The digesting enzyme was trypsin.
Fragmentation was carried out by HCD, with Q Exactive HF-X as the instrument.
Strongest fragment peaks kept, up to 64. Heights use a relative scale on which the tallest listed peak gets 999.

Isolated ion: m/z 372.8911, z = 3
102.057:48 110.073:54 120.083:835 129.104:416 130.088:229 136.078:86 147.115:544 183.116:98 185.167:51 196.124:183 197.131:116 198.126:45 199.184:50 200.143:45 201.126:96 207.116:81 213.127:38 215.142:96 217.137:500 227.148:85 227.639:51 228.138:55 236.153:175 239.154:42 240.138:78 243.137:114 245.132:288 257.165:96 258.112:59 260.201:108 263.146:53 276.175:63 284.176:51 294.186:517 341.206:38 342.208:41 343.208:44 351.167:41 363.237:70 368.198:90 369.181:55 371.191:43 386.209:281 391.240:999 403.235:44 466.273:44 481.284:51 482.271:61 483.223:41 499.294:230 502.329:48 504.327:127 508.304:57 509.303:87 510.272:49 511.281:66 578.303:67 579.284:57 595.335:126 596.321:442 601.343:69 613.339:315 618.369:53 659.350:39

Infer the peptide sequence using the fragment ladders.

The 3+ precursor ion, m/z 372.8911, has neutral mass 1115.651 Da.

y series, reading in from the C-terminus, initial value water plus a proton (19.018):
y1 147.115: +128.097 = K
y2 294.186: +147.071 = F
y3 391.240: +97.054 = P
y4 504.327: +113.087 = L/I
y5 618.369: +114.042 = N
End of the y ladder to MH+: 498.29 = an unread stretch

b ladder as read from the N-terminus, with a proton (1.007) as the base:
b2 257.165: +256.158 = maybe K + Q; order not shown
b3 386.209: +129.044 = E
b4 499.294: +113.085 = L/I
b5 613.339: +114.045 = N

The steps fix {256.158}ELNLPFK, where a mass stands for residues that they leave open. Any L could be I.

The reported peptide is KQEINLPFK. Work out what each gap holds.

256.158 = KQ (calculated 256.154)
Calculated mass 1115.634 Da; observed 1115.651 Da.

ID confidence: almost certain, 99%
Assigned peaks:
  102.057 Imm-E
  120.083 Imm-F
  129.104 y1-H2O
  130.088 y1-NH3
  147.115 y1
  196.124 y3^2
  200.143 internal IN-CO
  215.142 internal EI-CO
  217.137 internal PF-CO
  228.138 internal IN
  239.154 b2-H2O
  240.138 b2-NH3
  243.137 internal EI
  245.132 internal PF
  257.165 b2
  258.112 internal QE
  276.175 y2-H2O
  294.186 y2
  368.198 b3-H2O
  369.181 b3-NH3
  386.209 b3
  391.240 y3
  403.235 b7-H2O^2
  481.284 b4-H2O
  482.271 b4-NH3
  499.294 b4
  504.327 y4
  601.343 y5-NH3
  613.339 b5
  618.369 y5